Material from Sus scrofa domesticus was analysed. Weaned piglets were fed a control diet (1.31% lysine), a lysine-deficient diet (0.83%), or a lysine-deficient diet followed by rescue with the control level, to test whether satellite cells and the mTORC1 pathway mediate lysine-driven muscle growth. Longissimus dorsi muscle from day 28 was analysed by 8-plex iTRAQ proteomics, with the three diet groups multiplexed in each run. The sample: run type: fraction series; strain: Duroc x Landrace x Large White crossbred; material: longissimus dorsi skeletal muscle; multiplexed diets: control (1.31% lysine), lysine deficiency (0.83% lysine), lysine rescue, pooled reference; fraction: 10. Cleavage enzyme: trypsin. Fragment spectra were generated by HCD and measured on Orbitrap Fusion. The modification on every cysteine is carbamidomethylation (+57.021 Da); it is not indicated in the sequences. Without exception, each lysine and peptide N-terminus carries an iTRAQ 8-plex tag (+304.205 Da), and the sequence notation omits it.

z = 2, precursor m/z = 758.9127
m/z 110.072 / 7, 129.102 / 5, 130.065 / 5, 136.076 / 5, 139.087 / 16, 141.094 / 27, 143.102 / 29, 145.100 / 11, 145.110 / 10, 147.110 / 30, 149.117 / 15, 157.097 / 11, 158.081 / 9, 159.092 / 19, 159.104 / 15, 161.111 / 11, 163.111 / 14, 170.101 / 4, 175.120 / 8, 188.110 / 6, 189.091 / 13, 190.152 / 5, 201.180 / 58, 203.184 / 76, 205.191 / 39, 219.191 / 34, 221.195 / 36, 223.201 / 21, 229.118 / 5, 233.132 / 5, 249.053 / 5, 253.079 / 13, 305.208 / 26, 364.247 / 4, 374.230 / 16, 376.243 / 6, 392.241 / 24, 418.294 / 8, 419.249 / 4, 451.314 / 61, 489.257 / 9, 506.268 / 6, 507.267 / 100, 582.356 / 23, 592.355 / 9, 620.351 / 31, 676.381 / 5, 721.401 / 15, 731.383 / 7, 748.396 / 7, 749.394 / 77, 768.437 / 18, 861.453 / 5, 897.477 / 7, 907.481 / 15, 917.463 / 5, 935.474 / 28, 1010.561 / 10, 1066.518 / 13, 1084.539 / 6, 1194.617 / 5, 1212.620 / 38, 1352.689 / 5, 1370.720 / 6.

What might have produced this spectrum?
SDLEWMK
Chance of being right: 0.99
Runners-up: none

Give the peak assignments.
159.092 = immonium W, 364.247 = a1, 392.241 = b1, 451.314 = y1, 489.257 = b2-H2O, 507.267 = b2, 582.356 = y2, 592.355 = a3, 620.351 = b3, 721.401 = a4, 731.383 = b4-H2O, 749.394 = b4, 768.437 = y3, 897.477 = y4, 907.481 = a5, 917.463 = b5-H2O, 935.474 = b5, 1010.561 = y5, 1066.518 = b6